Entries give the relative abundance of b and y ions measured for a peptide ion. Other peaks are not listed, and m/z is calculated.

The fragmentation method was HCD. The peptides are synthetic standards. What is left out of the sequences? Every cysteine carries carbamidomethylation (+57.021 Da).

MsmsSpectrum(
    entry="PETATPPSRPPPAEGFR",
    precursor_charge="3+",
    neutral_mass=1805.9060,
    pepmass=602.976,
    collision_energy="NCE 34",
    mzs=[175.119,227.103,290.148,328.150,379.209,399.187,435.727,500.235,605.820,654.346,676.341,704.870,740.389,773.394,790.913,855.434,870.447],
    intensities=[20,35,1,14,12,5,2,2,10,85,3,31,32,1,100,38,20],
    label=["y1","b2","y5^2+","b3","y3","b4","y8^2+","b5","y11^2+","y12^2+","y6","y13^2+","y14^2+","y7","y15^2+","y16^2+","y8"]
)

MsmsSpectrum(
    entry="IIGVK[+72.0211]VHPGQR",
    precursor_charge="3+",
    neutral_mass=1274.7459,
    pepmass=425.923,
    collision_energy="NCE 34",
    mzs=[175.119,227.175,229.130,297.659,303.178,347.193,360.199,447.251,457.252,496.785,525.296,581.838,594.311,693.379,893.495,992.564,1049.585],
    intensities=[25,6,2,9,2,2,7,14,100,4,14,3,57,45,26,2,3],
    label=["y1","b2","y4^2+","y5^2+","y2","y6^2+","y3","y7^2+","y4","y8^2+","y9^2+","y10^2+","y5","y6","y7","y8","y9"]
)

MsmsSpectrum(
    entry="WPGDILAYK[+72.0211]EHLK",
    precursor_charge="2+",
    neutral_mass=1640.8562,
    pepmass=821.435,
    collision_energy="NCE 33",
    mzs=[147.113,260.197,284.139,341.161,397.256,456.188,526.298,569.272,691.841,726.414,728.396,889.478,960.515,1073.599,1186.683,1245.615,1301.710,1358.731,1382.674,1455.784],
    intensities=[20,18,11,6,29,15,20,9,9,28,45,55,100,81,22,5,19,49,25,38],
    label=["y1","y2","b2","b3","y3","b4","y4","b5","b11^2+","y5","y12^2+","y6","y7","y8","y9","b10","y10","y11","b11","y12"]
)

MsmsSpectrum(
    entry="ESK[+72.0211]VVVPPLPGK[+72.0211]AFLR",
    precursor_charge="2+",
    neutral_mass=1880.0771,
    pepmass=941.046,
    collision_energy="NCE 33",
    mzs=[175.119,217.082,288.203,417.198,435.271,487.295,506.309,516.266,535.821,584.348,588.337,615.335,706.425,714.403,763.446,860.499,973.583,1070.636,1167.688,1266.757,1365.825,1464.894],
    intensities=[2,1,1,17,1,1,1,12,1,10,1,8,1,1,1,8,1,5,100,17,12,3],
    label=["y1","b2","y2","b3","y3","y8^2+","y4","b4","y9^2+","y10^2+","b11^2+","b5","y5","b6","y6","y7","y8","y9","y10","y11","y12","y13"]
)

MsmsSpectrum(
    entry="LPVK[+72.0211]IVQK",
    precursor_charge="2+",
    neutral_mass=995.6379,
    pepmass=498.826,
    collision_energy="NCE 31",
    mzs=[147.113,211.144,244.166,275.171,310.213,374.240,393.758,442.284,487.324,510.329,623.413,687.440,722.481,786.508,850.540,883.561],
    intensities=[30,15,9,7,1,7,2,100,11,15,5,30,4,16,1,23],
    label=["y1","b2","y4^2+","y2","b3","y3","y6^2+","y7^2+","y4","b4","b5","y5","b6","y6","b7","y7"]
)

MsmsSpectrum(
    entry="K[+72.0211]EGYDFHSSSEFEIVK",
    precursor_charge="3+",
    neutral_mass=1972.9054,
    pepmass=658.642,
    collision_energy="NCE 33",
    mzs=[147.113,246.181,330.166,359.265,387.187,475.206,488.308,550.251,581.791,635.376,655.325,665.278,670.276,712.838,743.810,764.419,794.370,808.331,812.346,822.881,851.451,887.402,938.483,949.405,1025.515,1162.574,1309.642,1339.544,1486.612,1615.655],
    intensities=[68,63,55,24,25,5,8,3,30,13,22,16,19,13,8,7,7,8,8,52,13,24,38,8,100,27,4,6,3,12],
    label=["y1","y2","b2","y3","b3","b7^2+","y4","b4","y10^2+","y5","y11^2+","b5","b11^2+","y12^2+","b12^2+","y6","y13^2+","b13^2+","b6","y14^2+","y7","y15^2+","y8","b7","y9","y10","y11","b11","b12","b13"]
)